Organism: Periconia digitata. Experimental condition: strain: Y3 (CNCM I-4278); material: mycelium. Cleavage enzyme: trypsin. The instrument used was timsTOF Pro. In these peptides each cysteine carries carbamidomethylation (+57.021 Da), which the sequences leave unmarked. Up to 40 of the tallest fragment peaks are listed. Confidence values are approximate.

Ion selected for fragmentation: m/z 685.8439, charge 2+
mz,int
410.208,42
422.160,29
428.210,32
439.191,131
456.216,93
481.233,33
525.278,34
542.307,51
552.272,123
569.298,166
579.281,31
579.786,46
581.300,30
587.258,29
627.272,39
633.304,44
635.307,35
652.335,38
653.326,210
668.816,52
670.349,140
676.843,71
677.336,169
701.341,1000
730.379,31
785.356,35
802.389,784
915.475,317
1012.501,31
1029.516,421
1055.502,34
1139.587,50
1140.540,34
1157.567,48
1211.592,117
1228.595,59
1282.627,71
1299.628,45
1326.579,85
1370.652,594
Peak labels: y6 701.341, y7 802.389, y8 915.475, y9 1029.516, y10 1157.567, y10(2+) 579.281, y11 1228.595, y12 1299.628, b5 456.216, b6 569.298, b7 670.349, y5-17 587.258, y7-17 785.356, y9-17 1012.501, y10-17 1140.540, y11-17 1211.592, y12-17 1282.627, b5-17 439.191, b6-17 552.272, b7-18 652.335, b7-17 653.326, parent-18(2+) 676.843, parent-17(2+) 677.336
Suggested sequence: AAAQNLTPEEAQK
Estimated confidence: almost certain
Modified residues: none
Molecular formula: C57H95N17O22
Cleavages seen: 7 of 12
Protein match: Tetratricopeptide repeat and J domain-containing co-chaperone DNJ1 (PDIGIT_LOCUS12178, A0A9W4UNP3)
Position in protein: 541-553
Protein's organism: Periconia digitata
Neutral mass: 1369.673 Da
Stretches of unproven order: P8-K13